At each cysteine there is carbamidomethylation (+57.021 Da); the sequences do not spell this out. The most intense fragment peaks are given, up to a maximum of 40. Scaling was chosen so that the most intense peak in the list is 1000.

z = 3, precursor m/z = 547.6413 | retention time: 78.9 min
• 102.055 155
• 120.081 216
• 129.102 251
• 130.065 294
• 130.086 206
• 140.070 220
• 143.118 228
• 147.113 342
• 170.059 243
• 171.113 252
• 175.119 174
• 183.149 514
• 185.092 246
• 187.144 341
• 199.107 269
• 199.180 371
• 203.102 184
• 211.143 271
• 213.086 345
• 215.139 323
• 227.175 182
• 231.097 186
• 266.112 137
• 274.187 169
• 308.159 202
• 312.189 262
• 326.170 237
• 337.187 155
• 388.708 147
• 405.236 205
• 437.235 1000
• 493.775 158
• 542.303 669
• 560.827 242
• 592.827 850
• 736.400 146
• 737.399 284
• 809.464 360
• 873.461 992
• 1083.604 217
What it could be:
1) ETLITPLPHM[+15.9949]FVVK	99%
Mods: oxidation on M10; Molecular formula: C77H125N17O20S; Monoisotopic mass: 1639.9008 Da; Explained intensity: 80%; Bond coverage: 7 of 13; Source protein: Succinate dehydrogenase [ubiquinone] iron-sulfur subunit, mitochondrial (AXG93_2278s1690, A0A176WFR5); Location: 147-160; Species: Marchantia polymorpha; Neutral mass: 1639.902 Da; Stretches of unproven order: E1-T2, H9-V13
Fragment matches:
a(1)	102.055
imm F	120.081
y(1)-H2O	129.102
y(1)-NH3	130.086
y(1)	147.113
internal TP-CO	171.113
internal PL-CO	183.149
internal TL-CO	187.144
internal TP	199.107
internal LI-CO	199.180
a(2)	203.102
internal PL	211.143
b(2)-H2O	213.086
internal TL	215.139
internal LI	227.175
b(2)	231.097
internal ITP	312.189
b(3)-H2O	326.170
y(6)²⁺	388.708
y(7)-CH4SO²⁺	405.236
y(7)²⁺	437.235
y(8)²⁺	493.775
y(9)²⁺	542.303
y(10)-CH4SO²⁺	560.827
y(10)²⁺	592.827
y(7)-CH4SO	809.464
y(7)	873.461
y(9)	1083.604

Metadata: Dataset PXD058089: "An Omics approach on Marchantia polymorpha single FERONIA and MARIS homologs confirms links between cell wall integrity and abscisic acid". This sample is of Marchantia polymorpha origin. The protein sample was treated with trypsin for digestion. For these measurements the instrument was Q Exactive Plus and fragmentation was done by HCD.